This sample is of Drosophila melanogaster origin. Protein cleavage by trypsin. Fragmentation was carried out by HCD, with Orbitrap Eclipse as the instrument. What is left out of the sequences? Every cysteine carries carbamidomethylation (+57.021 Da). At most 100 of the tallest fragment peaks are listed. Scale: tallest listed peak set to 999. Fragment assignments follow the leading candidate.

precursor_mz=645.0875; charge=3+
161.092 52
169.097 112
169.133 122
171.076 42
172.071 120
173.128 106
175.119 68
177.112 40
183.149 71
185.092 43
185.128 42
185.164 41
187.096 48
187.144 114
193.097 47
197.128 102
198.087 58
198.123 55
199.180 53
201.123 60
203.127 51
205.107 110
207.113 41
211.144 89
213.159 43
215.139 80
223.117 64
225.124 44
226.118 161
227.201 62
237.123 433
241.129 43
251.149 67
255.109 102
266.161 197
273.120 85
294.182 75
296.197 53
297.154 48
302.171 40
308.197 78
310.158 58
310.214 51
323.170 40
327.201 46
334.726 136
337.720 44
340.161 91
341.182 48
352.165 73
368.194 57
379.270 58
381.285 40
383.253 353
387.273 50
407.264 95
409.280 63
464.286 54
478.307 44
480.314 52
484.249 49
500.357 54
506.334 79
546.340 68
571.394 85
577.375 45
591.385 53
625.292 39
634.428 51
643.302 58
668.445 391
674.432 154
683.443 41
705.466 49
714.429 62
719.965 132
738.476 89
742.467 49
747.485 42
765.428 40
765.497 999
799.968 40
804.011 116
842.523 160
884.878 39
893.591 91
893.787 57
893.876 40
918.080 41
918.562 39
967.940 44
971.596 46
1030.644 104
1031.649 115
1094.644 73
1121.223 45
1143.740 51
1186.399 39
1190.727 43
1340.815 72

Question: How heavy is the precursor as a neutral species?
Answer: Take the m/z, subtract 1.00728, multiply what remains by 3, and you get 1932.241 Da.

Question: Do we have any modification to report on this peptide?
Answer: Negative.

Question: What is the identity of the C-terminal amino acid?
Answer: Arginine, symbol R.

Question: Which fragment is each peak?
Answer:
- 175.12: y1 +R
- 387.27: y3 +VL
- 500.36: y4 +I
- 571.39: y5 +A
- 668.45: y6 +P
- 334.73: y6 2+
- 765.50: y7 +P
- 383.25: y7 2+
- 893.59: y8 +K
- 1030.64: y9 +H
- 1143.74: y10 +L
- 719.97: y13 2+ +PVV
- 804.01: y15 2+ +PA
- 310.21: b3-NH3
- 407.26: b4-NH3
- 296.20: internal PVV
- 409.28: internal PVVL
- 464.29: internal PAPVV
- 546.34: internal PVVLH
- 591.39: internal PPAIVL
- 674.43: internal PVVLHK
- 1031.65: y9 iso1

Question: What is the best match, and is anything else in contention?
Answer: VVKPAPVVLHKPPAIVLR
Match confidence: firm